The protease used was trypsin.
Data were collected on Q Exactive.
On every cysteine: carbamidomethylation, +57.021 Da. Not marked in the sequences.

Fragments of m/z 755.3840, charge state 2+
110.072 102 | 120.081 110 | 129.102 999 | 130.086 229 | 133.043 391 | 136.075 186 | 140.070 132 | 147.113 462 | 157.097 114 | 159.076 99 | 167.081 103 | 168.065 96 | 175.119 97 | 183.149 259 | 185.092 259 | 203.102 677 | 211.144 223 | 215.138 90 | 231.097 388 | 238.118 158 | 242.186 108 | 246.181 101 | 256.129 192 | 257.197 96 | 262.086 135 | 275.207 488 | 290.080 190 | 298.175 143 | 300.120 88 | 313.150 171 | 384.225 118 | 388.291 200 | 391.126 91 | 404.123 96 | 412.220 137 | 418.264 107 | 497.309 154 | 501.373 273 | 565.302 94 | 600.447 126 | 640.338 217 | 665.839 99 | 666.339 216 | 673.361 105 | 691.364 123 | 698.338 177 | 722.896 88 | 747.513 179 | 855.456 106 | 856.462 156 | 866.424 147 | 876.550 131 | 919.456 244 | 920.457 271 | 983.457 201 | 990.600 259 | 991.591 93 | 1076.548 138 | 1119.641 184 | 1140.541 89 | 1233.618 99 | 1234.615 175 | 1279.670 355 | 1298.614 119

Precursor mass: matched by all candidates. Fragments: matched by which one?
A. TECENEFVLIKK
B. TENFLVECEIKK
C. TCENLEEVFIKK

Option A.

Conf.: confident
Matched peaks: 147.113 = y_1; 275.207 = y_2; 388.291 = y_3; 501.373 = y_4; 600.447 = y_5; 747.513 = y_6; 876.550 = y_7; 990.600 = y_8; 1119.641 = y_9; 1279.670 = y_10; 640.338 = y_10²⁺; 231.097 = b_2; 391.126 = b_3; 129.102 = y_1-H2O; 130.086 = y_1-NH3; 257.197 = y_2-H2O; 203.102 = a_2; 404.123 = CEN internal; 120.081 = immonium F; 133.043 = immonium C(cam)
Probable second peptide in the scan: LPSAGVGDM[Oxidation]VM[Oxidation]ATVK (2+), giving 211.144 = b_2; 246.181 = y_2; 298.175 = b_3; 418.264 = y_4; 565.302 = y_5; 983.457 = y_9